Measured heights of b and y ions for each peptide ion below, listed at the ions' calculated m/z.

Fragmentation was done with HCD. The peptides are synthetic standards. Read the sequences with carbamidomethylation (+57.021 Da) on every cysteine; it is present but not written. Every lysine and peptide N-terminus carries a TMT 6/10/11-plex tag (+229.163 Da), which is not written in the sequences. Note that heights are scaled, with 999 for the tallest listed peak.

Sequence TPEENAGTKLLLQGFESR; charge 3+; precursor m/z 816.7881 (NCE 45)
175.119 759 y1
262.151 939 y2
298.145 10 y5²⁺
331.218 999 b1
391.194 80 y3
538.262 80 y4
557.313 280 b3
595.283 270 y5
686.356 240 b4
693.885 190 b9²⁺
710.430 60 y10²⁺
723.342 170 y6
750.427 140 b10²⁺
789.464 30 y12²⁺
800.399 220 b5
806.969 70 b11²⁺
824.983 30 y13²⁺
836.426 240 y7
871.436 100 b6
928.457 60 b7
949.510 240 y8
1029.505 120 b8
1059.573 50 y17²⁺
1062.594 180 y9
1577.921 40 y12

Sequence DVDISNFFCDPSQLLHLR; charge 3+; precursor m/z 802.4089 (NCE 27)
175.119 110 y1
288.203 150 y2
345.197 10 b1
390.248 10 y6²⁺
425.262 290 y3
433.764 10 y7²⁺
444.266 30 b2
482.290 999 y8²⁺
538.346 160 y4
539.804 110 y9²⁺
559.292 160 b3
619.819 170 y10²⁺
651.430 100 y5
672.377 200 b4
693.353 150 y11²⁺
759.409 140 b5
766.888 70 y12²⁺
779.489 50 y6
823.909 30 y13²⁺
866.521 70 y7
873.452 549 b6
923.967 30 y15²⁺
963.573 519 y8
1020.520 330 b7
1059.512 60 b16²⁺
1078.600 210 y9
1116.054 30 b17²⁺
1167.588 120 b8
1238.631 210 y10
1327.619 40 b9
1385.699 70 y11
1442.646 170 b10

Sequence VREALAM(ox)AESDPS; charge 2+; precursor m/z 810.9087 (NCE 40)
203.103 999 y2
318.130 60 y3
329.239 40 b1
435.274 220 b6²⁺
485.340 40 b2
508.792 200 b7²⁺
544.310 60 b8²⁺
608.831 70 b9²⁺
614.382 40 b3
652.348 20 b10²⁺
685.419 40 b4
709.861 70 b11²⁺
798.503 60 b5
869.541 140 b6
1016.576 10 b7

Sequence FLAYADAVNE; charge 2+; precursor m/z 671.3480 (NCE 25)
148.060 70 y1
262.103 999 y2
361.172 100 y3
377.239 20 b1
432.209 10 y4
490.323 50 b2
547.236 10 y5
561.360 270 b3
724.423 320 b4
795.460 160 b5
910.487 450 b6
981.524 879 b7
1080.593 689 b8
1194.636 20 b9

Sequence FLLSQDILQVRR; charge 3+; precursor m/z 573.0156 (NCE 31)
175.119 300 y1
392.761 999 y6²⁺
490.323 100 b2
603.407 200 b3
671.431 100 y5
771.964 300 b11²⁺
933.524 699 b6

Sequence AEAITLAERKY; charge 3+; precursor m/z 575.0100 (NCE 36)
301.207 160 b1
348.224 360 y3²⁺
412.745 80 y4²⁺
430.250 280 b2
448.264 80 y5²⁺
501.287 719 b3
504.806 80 y6²⁺
539.339 480 y2
555.329 120 y7²⁺
592.845 240 b9²⁺
611.871 120 y8²⁺
614.371 639 b4
647.390 320 y9²⁺
695.440 80 y3
711.911 480 y10²⁺
715.419 999 b5
828.503 280 b6
895.520 160 y5
899.540 160 b7
1008.604 80 y6
1028.583 160 b8
1109.652 240 y7
1222.736 120 y8

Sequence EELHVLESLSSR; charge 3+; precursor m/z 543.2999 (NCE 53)
175.119 130 y1
262.151 30 y2
349.183 30 y3
359.213 350 b1
369.703 40 b4²⁺
462.267 20 y4
488.255 999 b2
549.299 60 y5
601.339 310 b3
678.342 30 y6
738.398 20 b4
791.426 30 y7

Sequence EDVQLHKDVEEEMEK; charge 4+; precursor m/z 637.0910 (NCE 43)
359.213 100 b1
376.276 699 y1
436.927 100 b7³⁺
474.240 999 b2
475.270 450 b8³⁺
476.258 100 b6²⁺
505.318 390 y2
508.293 80 b9³⁺
551.307 70 b10³⁺
573.308 519 b3
594.321 30 b11³⁺
636.359 210 y3
654.887 30 b7²⁺
701.367 589 b4
712.401 100 b8²⁺
761.935 20 b9²⁺
765.401 90 y4
797.924 40 y9²⁺
814.451 200 b5
826.456 20 b10²⁺
866.453 20 y10²⁺
894.444 60 y5
1023.487 20 y6
1122.555 20 y7